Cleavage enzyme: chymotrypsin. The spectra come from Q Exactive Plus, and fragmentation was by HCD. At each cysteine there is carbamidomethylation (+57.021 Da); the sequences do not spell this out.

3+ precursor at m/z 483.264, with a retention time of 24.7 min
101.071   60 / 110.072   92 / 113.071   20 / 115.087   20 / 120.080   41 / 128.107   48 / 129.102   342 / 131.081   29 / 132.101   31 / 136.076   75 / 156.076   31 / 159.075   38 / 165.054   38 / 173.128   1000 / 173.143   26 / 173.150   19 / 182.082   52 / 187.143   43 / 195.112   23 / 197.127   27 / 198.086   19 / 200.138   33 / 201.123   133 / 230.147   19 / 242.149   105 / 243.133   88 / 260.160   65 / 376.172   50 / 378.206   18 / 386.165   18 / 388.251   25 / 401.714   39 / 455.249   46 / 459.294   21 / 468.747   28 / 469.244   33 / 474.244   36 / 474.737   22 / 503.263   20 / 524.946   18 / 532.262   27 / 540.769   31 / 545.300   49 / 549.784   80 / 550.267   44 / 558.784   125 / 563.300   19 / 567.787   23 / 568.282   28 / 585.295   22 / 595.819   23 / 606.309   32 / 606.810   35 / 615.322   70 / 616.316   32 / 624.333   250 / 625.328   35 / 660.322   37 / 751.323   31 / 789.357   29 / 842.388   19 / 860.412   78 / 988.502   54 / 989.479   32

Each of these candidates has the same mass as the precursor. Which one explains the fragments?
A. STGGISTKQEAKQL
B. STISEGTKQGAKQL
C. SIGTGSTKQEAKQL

C, peptide SIGTGSTKQEAKQL. b and y ions matched: 6 for A, 6 for B and 10 for C.

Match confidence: 99%
Peak labels:
- 132.101: y1 +L
- 260.160: y2 +Q
- 388.251: y3 +K
- 459.294: y4 +A
- 230.147: y4++
- 545.300: y10++
- 595.819: y11++ +T
- 624.333: y12++ +G
- 201.123: b2 +SI
- 989.479: b10
- 242.149: y2-H2O
- 243.133: y2-NH3
- 615.322: y12-H2O++
- 173.128: a2
- 131.081: internal GT-CO
- 159.075: internal GT
- 200.138: internal AK
- 101.071: imm Q